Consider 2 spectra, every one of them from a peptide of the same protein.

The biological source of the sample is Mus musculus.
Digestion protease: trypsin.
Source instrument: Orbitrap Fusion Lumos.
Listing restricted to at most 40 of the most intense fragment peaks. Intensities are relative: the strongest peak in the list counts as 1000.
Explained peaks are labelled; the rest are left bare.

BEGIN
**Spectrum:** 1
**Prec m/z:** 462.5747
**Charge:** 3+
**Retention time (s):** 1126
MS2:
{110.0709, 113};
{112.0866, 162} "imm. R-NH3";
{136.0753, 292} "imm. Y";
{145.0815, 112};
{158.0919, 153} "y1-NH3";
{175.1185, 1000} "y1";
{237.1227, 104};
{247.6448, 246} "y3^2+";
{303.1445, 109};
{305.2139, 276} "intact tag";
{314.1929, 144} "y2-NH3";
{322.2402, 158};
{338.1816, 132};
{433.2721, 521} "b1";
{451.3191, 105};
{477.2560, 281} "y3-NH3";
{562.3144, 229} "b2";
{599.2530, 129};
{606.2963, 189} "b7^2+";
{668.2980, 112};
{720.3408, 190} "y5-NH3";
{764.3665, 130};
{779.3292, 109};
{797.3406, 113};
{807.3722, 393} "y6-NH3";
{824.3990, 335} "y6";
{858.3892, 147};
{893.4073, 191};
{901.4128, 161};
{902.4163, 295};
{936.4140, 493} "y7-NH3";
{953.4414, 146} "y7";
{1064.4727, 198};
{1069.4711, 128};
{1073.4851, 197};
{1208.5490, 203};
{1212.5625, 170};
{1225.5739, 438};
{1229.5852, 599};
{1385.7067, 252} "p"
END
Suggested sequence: [TMTpro]-QESNEYRR
Conf.: near certain

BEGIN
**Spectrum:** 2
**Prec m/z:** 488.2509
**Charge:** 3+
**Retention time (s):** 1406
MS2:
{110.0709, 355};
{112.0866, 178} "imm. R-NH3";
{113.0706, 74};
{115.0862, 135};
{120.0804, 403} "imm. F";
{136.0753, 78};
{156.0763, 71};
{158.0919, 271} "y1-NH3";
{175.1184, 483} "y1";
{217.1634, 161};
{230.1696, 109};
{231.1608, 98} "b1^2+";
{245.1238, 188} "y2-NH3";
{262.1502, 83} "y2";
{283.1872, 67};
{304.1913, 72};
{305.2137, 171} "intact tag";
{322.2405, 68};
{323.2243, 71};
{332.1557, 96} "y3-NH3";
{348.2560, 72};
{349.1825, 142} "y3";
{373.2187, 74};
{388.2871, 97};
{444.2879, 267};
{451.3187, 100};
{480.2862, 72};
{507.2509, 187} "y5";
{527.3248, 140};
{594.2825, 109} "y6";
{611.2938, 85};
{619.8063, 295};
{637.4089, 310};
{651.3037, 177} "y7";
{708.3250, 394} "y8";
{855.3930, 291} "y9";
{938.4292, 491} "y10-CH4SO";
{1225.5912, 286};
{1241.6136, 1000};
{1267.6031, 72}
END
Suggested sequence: [TMTpro]-RM[Oxidation]FGGSGTSSR
Conf.: near certain

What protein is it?
Vimentin (Vim, P20152).

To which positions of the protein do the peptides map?
RMFGGSGTSSR (13-23), QESNEYRR (314-321).

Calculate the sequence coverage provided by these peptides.
19/466 residues (4%).